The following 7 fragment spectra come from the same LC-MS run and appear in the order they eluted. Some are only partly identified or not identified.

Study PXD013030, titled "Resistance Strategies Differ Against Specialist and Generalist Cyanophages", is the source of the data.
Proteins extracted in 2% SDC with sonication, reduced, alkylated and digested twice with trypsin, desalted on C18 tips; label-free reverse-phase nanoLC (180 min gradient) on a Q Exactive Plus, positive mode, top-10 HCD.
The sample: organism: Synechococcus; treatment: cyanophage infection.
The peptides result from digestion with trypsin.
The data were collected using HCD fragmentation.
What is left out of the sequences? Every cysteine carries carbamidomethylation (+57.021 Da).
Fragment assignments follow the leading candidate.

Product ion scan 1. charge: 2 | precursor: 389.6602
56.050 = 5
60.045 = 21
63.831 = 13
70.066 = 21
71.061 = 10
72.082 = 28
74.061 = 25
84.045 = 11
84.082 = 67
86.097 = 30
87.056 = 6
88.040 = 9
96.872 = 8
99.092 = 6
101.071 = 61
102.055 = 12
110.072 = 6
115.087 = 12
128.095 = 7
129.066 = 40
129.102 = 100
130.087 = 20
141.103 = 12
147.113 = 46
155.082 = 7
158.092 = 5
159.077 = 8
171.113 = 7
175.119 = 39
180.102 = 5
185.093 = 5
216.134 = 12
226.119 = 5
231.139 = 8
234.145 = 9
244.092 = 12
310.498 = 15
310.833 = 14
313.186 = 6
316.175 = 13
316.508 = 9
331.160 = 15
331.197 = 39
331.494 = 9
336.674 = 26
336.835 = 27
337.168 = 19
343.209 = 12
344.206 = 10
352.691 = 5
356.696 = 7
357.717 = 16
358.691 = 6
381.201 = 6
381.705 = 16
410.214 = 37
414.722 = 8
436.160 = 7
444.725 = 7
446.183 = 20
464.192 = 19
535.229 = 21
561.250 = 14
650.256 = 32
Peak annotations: none
Possible peptides: unknown

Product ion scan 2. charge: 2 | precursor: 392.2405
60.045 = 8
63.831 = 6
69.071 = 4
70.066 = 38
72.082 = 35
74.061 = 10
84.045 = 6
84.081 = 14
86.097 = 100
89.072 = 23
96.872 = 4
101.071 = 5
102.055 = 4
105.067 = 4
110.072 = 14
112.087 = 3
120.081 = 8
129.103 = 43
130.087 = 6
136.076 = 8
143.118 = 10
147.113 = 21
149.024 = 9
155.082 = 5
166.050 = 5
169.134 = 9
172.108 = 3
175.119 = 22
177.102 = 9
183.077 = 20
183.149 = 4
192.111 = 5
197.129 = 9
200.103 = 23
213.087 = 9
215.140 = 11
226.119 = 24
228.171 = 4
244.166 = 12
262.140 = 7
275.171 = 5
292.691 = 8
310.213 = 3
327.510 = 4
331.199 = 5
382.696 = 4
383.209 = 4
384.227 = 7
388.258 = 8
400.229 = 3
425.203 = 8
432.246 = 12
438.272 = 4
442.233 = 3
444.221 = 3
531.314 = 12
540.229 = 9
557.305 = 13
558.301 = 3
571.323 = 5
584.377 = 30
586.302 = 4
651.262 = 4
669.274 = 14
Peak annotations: none
Possible peptides: none found

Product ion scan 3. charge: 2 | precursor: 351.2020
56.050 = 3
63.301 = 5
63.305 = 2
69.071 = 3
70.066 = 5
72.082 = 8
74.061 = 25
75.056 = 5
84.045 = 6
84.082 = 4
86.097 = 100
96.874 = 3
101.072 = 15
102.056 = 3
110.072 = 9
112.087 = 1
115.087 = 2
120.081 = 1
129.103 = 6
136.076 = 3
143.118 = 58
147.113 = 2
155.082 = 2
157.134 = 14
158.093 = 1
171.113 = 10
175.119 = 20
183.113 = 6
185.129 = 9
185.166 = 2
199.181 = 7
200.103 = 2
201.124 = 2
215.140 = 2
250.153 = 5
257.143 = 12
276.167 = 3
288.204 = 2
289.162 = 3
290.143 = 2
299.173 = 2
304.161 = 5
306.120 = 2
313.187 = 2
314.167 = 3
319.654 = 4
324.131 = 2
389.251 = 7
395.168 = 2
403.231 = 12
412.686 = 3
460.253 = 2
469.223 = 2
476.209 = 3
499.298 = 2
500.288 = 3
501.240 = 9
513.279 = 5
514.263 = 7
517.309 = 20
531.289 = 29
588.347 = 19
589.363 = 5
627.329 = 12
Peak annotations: 175.12 is y1 +R, 288.20 is y2 +L, 403.23 is y3 +D, 531.29 is y5 +GA, 171.11 is b2 +LG, 299.17 is b4 +GA, 158.09 is y1-NH3, 513.28 is y5-H2O, 514.26 is y5-NH3, 257.14 is y5-H2O(2+), 143.12 is a2, 86.10 is imm. L/I, 112.09 is imm. R-NH3
Possible peptides: {"LGGADLR": "very weak"}

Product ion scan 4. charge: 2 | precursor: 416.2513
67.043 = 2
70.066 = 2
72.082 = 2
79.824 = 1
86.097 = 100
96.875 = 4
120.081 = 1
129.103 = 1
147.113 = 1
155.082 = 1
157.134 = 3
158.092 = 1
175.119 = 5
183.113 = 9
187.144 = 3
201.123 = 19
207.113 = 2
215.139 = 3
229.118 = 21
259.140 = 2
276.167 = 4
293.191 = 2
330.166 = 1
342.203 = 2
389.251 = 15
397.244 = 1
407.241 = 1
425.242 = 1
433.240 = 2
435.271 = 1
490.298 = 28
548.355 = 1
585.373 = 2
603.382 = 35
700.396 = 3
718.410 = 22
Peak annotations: none
Possible peptides: no reliable match

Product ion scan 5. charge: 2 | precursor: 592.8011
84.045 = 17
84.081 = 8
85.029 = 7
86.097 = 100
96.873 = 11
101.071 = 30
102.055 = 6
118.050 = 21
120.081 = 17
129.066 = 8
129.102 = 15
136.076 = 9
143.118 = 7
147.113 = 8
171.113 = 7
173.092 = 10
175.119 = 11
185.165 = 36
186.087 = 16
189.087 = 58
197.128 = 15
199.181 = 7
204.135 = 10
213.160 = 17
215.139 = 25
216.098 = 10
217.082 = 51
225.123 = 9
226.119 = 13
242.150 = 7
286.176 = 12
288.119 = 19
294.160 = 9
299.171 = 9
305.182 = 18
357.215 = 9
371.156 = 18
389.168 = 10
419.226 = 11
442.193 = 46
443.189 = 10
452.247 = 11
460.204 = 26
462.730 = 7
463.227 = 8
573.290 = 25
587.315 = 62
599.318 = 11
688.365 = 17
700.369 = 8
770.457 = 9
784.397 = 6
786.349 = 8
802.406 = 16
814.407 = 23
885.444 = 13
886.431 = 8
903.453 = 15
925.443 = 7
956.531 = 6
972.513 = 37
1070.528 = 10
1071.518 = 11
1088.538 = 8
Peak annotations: none
Possible peptides: no confident match

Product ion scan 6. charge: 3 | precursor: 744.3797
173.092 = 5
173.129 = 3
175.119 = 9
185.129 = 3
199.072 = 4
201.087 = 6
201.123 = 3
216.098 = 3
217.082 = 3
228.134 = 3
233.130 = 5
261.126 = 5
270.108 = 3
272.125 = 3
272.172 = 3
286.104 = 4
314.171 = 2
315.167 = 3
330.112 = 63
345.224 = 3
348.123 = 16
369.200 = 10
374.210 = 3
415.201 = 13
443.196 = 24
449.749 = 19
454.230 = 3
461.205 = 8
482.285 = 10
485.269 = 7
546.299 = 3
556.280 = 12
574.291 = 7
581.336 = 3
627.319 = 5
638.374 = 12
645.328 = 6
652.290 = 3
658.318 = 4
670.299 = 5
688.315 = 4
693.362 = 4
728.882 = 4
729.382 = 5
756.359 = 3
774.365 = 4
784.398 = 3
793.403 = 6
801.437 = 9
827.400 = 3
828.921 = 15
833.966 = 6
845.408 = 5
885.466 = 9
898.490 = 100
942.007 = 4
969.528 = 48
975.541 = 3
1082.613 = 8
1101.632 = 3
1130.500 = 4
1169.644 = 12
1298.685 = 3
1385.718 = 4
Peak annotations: none
Possible peptides: unassigned
Seems to contain ions of: EAM(+15.99)LLAEASESIAPYGVIGHR, 3+, precursor 744.05. Ions: 175.12 is y1, 201.09 is b2, 348.12 is b3, 369.20 is y3, 461.21 is b4, 482.29 is y4, 574.29 is b5, 638.37 is y6, 645.33 is b6, 774.37 is b7, 801.44 is y7, 845.41 is b8, 898.49 is y8, 969.53 is y9, 1082.61 is y10, 1169.64 is y11, 1298.69 is y12, 1385.72 is y13

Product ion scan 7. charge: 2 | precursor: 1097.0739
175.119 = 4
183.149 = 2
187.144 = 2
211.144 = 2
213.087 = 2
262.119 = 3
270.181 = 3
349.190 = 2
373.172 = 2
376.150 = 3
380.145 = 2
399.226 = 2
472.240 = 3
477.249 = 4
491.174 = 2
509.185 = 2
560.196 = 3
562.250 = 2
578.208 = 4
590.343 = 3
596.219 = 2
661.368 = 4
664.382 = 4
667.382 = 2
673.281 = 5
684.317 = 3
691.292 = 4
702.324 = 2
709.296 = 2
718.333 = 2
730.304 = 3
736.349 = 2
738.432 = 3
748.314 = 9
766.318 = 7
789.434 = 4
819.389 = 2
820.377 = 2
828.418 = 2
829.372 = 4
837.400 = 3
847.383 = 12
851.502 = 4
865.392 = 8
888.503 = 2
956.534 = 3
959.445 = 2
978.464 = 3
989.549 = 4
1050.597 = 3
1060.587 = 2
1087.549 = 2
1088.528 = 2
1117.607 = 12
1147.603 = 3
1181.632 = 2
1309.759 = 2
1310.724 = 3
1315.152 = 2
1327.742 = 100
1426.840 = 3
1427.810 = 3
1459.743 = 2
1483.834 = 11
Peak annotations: none
Possible peptides: unidentified